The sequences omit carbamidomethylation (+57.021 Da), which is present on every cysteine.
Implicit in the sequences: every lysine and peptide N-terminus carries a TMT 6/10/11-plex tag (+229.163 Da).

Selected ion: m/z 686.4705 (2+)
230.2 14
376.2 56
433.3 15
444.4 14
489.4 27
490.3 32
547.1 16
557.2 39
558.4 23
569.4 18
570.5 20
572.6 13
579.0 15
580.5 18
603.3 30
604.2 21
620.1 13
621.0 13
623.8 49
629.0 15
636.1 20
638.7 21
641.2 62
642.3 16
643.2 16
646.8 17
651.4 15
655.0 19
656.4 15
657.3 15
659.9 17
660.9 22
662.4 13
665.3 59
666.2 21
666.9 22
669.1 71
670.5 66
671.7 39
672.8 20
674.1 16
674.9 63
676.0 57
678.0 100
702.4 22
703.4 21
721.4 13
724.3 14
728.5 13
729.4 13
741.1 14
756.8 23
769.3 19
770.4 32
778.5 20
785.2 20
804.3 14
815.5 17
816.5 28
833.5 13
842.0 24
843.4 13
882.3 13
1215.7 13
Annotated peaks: 376.2 = y1+, 490.3 = y2+, 603.3 = y3+, 702.4 = y4+, 815.5 = y5+, 557.2 = b3+, 670.5 = b4+, 769.3 = b5+
Rank 1: TLLLVLNK, 99%
Calculated mass: 1370.9267 Da; Precursor error: -0.2 ppm; Intensity explained: 17%; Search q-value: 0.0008; Residues whose order the peaks leave open: T1-L3

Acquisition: Sample species: Homo sapiens. Paired high grade serous ovarian cancer cell lines taken from three patients before and after acquiring platinum resistance were treated with carboplatin (8 and 24 hours) or vehicle, in biological triplicate, and profiled by multiomics to find pathways linked to resistance. These runs are the acetylome of the cell lines, multiplexed as six TMT-10plex groups, each with a pooled bridge channel. Recorded for this sample: material: cells; health: high grade serous ovarian cancer; extract: acetyl-lysine peptide enrichment (acetylome); multiplexed conditions: cell line pairs (platinum-sensitive and resistant), carboplatin 8 h, 24 h or vehicle, plus bridge channel. Enzyme: trypsin. Instrument: Orbitrap Fusion (fragmentation by CID). MS2 resolution: low (0.5 m/z tolerance).